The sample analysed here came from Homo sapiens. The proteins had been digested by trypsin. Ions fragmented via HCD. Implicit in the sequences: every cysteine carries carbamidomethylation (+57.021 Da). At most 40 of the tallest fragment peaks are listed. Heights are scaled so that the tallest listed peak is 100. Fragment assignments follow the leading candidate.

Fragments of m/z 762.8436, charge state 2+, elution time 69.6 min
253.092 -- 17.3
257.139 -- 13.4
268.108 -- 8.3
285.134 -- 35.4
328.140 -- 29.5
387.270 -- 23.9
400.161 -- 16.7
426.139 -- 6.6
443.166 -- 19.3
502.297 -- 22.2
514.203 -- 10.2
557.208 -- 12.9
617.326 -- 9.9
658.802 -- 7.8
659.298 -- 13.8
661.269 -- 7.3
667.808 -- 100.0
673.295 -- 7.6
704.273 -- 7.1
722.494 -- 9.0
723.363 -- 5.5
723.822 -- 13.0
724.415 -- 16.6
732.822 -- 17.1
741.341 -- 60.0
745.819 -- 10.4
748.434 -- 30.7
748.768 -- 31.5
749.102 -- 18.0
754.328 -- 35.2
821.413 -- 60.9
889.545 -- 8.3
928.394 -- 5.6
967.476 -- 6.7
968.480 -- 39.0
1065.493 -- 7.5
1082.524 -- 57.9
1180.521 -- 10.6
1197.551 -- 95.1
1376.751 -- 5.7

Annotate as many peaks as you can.
387.270 y3 +LVR; 502.297 y4 +D; 617.326 y5 +D; 821.413 y7 +GF; 968.480 y8 +F; 1082.524 y9 +N; 1197.551 y10 +D; 667.808 y11++ +H; 328.140 b2 +[Carbamyl]-FH; 443.166 b3 +D; 557.208 b4 +N; 704.273 b5 +F; 1065.493 y9-NH3; 1180.521 y10-NH3; 658.802 y11-H2O++; 659.298 y11-NH3++; 754.328 precursor-NH3++; 253.092 int(HD); 514.203 int(HDNF)

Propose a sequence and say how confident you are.
[Carbamyl]-FHDNFGFDDLVR
Reliability: 99%

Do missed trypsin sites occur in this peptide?
Missed sites: 0.

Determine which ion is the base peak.
The ion observed at m/z 667.808 is y11++. It represents the last 11 residues (HDNFGFDDLVR), charge 2+.

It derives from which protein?
HCLS1-associated protein X-1 (HAX1, O00165), residues 75 to 86.

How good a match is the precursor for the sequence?
By calculation the m/z is 762.8469, which means an error of -4.4 ppm.